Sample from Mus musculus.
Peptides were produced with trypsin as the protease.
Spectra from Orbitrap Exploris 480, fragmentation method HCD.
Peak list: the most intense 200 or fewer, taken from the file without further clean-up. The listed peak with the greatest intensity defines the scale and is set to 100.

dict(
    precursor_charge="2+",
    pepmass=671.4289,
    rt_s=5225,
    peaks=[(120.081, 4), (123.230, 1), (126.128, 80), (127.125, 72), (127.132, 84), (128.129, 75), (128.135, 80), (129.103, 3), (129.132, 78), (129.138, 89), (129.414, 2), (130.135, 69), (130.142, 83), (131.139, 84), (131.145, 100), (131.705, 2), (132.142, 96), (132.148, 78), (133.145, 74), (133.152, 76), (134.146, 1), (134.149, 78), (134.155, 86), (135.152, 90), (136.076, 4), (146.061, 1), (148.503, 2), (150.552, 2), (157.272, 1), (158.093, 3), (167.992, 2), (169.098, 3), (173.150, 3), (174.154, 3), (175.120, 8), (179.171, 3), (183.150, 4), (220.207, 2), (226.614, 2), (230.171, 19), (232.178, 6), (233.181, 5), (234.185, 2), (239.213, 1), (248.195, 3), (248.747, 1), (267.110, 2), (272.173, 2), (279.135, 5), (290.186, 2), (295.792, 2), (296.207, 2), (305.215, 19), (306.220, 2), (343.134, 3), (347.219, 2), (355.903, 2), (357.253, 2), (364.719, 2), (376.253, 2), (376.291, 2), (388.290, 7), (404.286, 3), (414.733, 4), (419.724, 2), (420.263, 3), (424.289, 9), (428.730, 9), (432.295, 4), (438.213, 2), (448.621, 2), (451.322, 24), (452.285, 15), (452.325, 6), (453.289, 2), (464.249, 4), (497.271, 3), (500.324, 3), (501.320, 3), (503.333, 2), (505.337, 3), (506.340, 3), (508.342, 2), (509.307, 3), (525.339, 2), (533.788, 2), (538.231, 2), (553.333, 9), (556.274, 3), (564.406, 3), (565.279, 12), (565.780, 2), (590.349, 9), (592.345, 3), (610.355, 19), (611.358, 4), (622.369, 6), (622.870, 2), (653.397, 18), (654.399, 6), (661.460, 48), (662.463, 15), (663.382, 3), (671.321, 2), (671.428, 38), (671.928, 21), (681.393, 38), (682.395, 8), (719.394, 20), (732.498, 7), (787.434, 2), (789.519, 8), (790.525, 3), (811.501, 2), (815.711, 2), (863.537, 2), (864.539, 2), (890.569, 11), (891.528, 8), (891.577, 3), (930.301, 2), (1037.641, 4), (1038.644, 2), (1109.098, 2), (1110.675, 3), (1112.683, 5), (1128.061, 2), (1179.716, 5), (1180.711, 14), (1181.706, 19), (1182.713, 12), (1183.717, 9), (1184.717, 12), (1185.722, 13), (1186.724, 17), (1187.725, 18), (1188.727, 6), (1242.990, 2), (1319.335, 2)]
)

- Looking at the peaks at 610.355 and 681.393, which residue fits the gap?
  Peak-to-peak difference 71.038; matches alanine (A), residue mass 71.037.

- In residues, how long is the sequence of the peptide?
  7 residues in total.

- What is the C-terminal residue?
  K = lysine.

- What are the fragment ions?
  451.322 = y(1); 564.406 = y(2); 661.460 = y(3); 732.498 = y(4); 789.519 = y(5); 890.569 = y(6); 452.285 = b(1); 553.333 = b(2); 610.355 = b(3); 681.393 = b(4); 891.528 = b(6); 592.345 = b(3)-18; 663.382 = b(4)-18; 424.289 = a(1); 525.339 = a(2); 653.397 = a(4); 863.537 = a(6); 671.428 = p^2; 120.081 = imm(F); 305.215 = cleaved tag; 126.128 = reporter ion; 127.125 = reporter ion; 127.132 = reporter ion; 128.129 = reporter ion; 128.135 = reporter ion; 129.132 = reporter ion; 129.138 = reporter ion; 130.135 = reporter ion; 130.142 = reporter ion; 131.139 = reporter ion; 131.145 = reporter ion; 132.142 = reporter ion; 132.148 = reporter ion; 133.145 = reporter ion; 133.152 = reporter ion; 134.146 = reporter ion; 134.149 = reporter ion; 134.155 = reporter ion; 135.152 = reporter ion; 306.220 = cleaved tag isotope; 452.325 = y(1) isotope; 453.289 = b(1) isotope; 611.358 = b(3) isotope; 654.399 = a(4) isotope; 662.463 = y(3) isotope; 671.928 = p^2 isotope; 682.395 = b(4) isotope; 790.525 = y(5) isotope; 864.539 = a(6) isotope; 891.577 = y(6) isotope

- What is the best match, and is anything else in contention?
  (tmtpro)-FTGAPLK(tmtpro)
Chance of being right: 99%

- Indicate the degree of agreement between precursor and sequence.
  Calculated m/z 671.4229 implies an error of +8.9 ppm.

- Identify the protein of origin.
  Metaxin-1 (Mtx1, P47802), residues 32 to 38.

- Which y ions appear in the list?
  y1, y2, y3, y4, y5 and y6.

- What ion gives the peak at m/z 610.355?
  You are looking at b(3) at m/z 610.355, which corresponds to the first 3 residues (FTG), charge 1+.